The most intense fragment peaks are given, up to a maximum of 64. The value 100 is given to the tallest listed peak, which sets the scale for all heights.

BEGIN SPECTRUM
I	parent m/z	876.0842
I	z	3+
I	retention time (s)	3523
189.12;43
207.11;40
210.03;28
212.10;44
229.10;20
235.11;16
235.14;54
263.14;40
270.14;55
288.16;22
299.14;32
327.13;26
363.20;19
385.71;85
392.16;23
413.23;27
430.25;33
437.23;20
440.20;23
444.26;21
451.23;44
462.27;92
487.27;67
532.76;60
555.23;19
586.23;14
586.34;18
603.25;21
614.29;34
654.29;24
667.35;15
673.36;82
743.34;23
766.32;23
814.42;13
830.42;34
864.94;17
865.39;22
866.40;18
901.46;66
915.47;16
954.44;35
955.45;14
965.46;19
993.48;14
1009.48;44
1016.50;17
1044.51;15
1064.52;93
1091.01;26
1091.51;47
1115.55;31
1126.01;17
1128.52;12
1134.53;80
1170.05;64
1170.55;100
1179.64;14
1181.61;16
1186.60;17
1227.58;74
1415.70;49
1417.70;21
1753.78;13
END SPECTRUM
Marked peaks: 207.11: y3-NH3++, 270.14: b3-H2O, 288.16: b3, 430.25: y3, 487.27: y4, 586.34: y5, 814.42: y7, 864.94: y15++, 915.47: y8, 1009.48: y17++, 1044.51: y9, 1091.01: y18++, 1091.51: y18++ iso1, 1115.55: y10, 1126.01: y19-NH3++, 1134.53: y19++, 1170.05: y20++, 1170.55: y20++ iso1, 1186.60: y11
Potential peptides: {"SSIASYC[Carbamidomethyl]ESWRLAAETNNVGPWK": 0.99}
Modifications: carbamidomethylation on C7; Formula: C115H172N32O37S; Cleavages seen: 13 of 22; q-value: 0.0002; Precursor neutral mass: 2625.231 Da; Residues whose order the peaks leave open: S1-I3, C7-E8, S9-L12, P21-K23

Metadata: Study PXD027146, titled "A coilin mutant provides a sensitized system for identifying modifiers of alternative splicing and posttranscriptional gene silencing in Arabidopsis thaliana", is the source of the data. Sample origin: Arabidopsis thaliana. Conditions of this sample: strain: Col-0; material: seedlings; time: 2 weeks old. Cleaved with trypsin. The peptide ions were fragmented by HCD; the mass spectrometer was Q Exactive.